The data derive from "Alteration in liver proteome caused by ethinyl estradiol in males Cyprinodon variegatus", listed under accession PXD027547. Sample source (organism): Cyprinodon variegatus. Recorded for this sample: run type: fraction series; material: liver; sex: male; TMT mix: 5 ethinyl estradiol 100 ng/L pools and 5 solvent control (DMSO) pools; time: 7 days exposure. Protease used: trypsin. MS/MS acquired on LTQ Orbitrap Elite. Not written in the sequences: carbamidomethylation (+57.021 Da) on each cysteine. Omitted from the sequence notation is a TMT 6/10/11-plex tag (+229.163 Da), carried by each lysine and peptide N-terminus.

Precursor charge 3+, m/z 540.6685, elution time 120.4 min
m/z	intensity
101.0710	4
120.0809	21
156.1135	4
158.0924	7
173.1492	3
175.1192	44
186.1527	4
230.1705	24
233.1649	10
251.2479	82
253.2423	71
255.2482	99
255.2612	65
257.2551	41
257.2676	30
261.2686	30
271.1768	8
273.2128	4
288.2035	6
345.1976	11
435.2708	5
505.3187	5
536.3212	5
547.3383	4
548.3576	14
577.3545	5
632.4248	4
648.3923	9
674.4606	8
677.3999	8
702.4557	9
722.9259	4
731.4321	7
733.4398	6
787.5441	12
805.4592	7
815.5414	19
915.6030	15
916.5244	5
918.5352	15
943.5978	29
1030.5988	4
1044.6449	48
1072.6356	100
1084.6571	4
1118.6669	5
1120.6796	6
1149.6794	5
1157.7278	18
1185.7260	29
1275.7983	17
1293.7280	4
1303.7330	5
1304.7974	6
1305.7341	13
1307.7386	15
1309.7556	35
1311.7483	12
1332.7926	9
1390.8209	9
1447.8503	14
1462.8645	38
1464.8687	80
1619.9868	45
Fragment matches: 175.1192 is y1, 288.2035 is y2, 435.2708 is y3, 548.3576 is y4, 677.3999 is y5, 805.4592 is y6, 918.5352 is y7, 1275.7983 is y8, 345.1976 is b1, 702.4557 is b2, 815.5414 is b3, 943.5978 is b4, 1072.6356 is b5, 1185.7260 is b6, 1332.7926 is b7, 158.0924 is y1-NH3, 271.1768 is y2-NH3, 674.4606 is a2, 787.5441 is a3, 915.6030 is a4, 1044.6449 is a5, 1157.7278 is a6, 1304.7974 is a7, 1619.9868 is prec, 101.0710 is Imm-Q, 120.0809 is Imm-F, 230.1705 is tag ion
Candidate: DKLQELFIR - firm, 99%
Formula: C69[13C]8H128N16[15N]2O19
Error: +1.5 ppm
Bond coverage: 8 of 8
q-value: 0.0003